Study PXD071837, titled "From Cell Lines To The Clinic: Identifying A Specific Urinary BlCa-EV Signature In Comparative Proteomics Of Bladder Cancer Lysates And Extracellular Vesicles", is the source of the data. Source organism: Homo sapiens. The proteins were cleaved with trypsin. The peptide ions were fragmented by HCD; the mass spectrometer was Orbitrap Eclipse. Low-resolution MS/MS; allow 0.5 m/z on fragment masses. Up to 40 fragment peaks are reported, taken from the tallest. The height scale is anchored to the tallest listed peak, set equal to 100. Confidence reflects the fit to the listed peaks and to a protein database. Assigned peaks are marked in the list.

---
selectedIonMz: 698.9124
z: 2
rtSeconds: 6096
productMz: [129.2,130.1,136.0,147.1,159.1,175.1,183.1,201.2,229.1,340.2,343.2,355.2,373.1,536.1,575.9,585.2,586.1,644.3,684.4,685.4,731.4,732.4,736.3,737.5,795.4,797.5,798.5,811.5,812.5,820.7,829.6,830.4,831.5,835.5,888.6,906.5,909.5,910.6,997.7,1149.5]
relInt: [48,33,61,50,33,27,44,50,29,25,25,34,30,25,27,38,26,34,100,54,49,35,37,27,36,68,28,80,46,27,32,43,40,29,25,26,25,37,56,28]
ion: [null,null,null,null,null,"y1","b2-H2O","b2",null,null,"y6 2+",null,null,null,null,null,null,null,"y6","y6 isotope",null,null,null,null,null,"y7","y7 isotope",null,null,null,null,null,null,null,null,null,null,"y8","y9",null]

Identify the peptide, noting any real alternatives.
VTAQSIIPGILER (prob. 90%) / ILQETVKELAPR (prob. 5%)
More than one sequence is compatible with the scan.